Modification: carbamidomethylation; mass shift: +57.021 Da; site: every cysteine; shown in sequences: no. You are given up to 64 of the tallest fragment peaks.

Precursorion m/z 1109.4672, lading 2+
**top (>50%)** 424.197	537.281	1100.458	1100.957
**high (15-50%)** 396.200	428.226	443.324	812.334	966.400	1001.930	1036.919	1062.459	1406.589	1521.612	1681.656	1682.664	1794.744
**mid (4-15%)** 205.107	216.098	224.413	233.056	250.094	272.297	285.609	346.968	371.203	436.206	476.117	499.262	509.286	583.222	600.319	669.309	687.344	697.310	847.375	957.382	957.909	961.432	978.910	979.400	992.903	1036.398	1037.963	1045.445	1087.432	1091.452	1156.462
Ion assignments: [(371.20, "y3 +HSK"), (428.23, "y4 +G"), (499.26, "y5 +A"), (600.32, "y6 +T"), (687.34, "y7 +S"), (847.38, "y8 +C"), (961.43, "y9 +N"), (1062.46, "y10 +T"), (1406.59, "y13 +SQE"), (1521.61, "y14 +D"), (1681.66, "y15 +C"), (1794.74, "y16 +L"), (966.40, "y17^2+ +H"), (1001.93, "y18^2+ +A"), (216.10, "b3 +SGA"), (424.20, "b5 +AH"), (537.28, "b6 +L"), (697.31, "b7 +C"), (812.33, "b8 +D"), (1156.46, "b11 +SQE"), (992.90, "b19^2+"), (1036.40, "b20^2+ +S"), (1045.45, "y10-NH3"), (957.38, "y17-H2O^2+"), (396.20, "a5"), (509.29, "a6"), (1100.46, "precursor-H2O^2+"), (1100.96, "precursor-NH3^2+"), (1682.66, "y15 M+1")]
Peptide call: SGAAHLCDSQETNCSTAGHSK
Reliability: confident
Also possible: nothing close
Modified residues: only the fixed ones
Formula: C85H136N30O36S2
Monoisotopic mass: 2216.9175 Da
Precursor mass error: +1.1 ppm
Source protein: Ubiquitin carboxyl-terminal hydrolase 36 (USP36, Q9P275)
Protein positions: 632-652
Precursor neutral mass: 2216.920 Da
Stretches of unproven order: S1-A3, S9-E11

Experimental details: Organism: Homo sapiens. The sample: run type: fraction series; strain: Hep3B; material: cells; health: hepatocellular carcinoma; method: Q Exactive, data-dependent LC-MS/MS; fraction: fraction 17. Ions fragmented via HCD.